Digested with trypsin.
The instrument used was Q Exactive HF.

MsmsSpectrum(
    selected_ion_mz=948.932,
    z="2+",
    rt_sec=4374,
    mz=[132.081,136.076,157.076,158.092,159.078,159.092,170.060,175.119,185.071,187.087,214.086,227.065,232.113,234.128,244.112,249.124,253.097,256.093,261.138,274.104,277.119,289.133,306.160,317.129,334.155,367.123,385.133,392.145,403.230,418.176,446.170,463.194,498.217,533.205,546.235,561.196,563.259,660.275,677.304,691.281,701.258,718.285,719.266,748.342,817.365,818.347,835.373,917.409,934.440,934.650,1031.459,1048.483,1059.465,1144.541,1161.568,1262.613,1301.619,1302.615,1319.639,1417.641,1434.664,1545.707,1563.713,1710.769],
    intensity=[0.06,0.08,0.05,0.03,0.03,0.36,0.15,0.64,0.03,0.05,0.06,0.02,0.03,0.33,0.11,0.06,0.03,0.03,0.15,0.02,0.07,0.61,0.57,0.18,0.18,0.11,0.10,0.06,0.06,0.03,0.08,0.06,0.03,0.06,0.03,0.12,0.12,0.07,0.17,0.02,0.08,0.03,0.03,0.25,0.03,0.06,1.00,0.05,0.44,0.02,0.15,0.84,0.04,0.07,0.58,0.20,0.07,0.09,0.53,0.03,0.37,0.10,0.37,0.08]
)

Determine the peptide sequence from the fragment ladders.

Neutral mass 1895.849 Da (precursor m/z 948.932, 2+).

Reading the y ions from the C-terminus, with water plus a proton (19.018) as the start:
y1 175.119: +156.101 = R
y3 403.230: +228.111 = possibly D + L/I, or E + V, or M + P
y4 563.259: +160.029 = C(+57.02)
y5 677.304: +114.045 = N
y6 748.342: +71.038 = A
y7 835.373: +87.031 = S
y8 934.440: +99.067 = V
y9 1048.483: +114.043 = N
y10 1161.568: +113.085 = L/I
y11 1262.613: +101.045 = T
y12 1319.639: +57.026 = G
y13 1434.664: +115.025 = D
y14 1563.713: +129.049 = E
y15 1710.769: +147.056 = F
Spacing between the final y ion and MH+: 186.09 = W

Reading from the N-terminal end, the b series starts at a proton (1.007):
b2 334.155: +333.148 = possibly F + W
b3 463.194: +129.039 = E

That gives WFEDGTLNVSANC(cam)[228.111]R; these steps do not settle the rest. I and L are not distinguished.

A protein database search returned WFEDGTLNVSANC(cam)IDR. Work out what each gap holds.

ID accounts for the 228.111 gap (calc. 228.111).
The peptide's calculated mass is 1895.847 Da.

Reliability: 99%
Peak annotations: y1-17 (158.09), int GT (159.08), imm(W) (159.09), y1 (175.12), int FE-28 (249.12), int DGT-18 (256.09), int DGT (274.10), int FE (277.12), a2 (306.16), b2 (334.16), int FED (392.15), y3 (403.23), b3 (463.19), y4-17 (546.24), y4 (563.26), y5-17 (660.28), y5 (677.30), b6-18 (718.29), y6 (748.34), y7-18 (817.37), y7-17 (818.35), y7 (835.37), y8-17 (917.41), y8 (934.44), y9-17 (1031.46), y9 (1048.48), y10-17 (1144.54), y10 (1161.57), y11 (1262.61), y12-18 (1301.62), y12-17 (1302.62), y12 (1319.64), y13-17 (1417.64), y13 (1434.66), y14-18 (1545.71), y14 (1563.71), y15 (1710.77)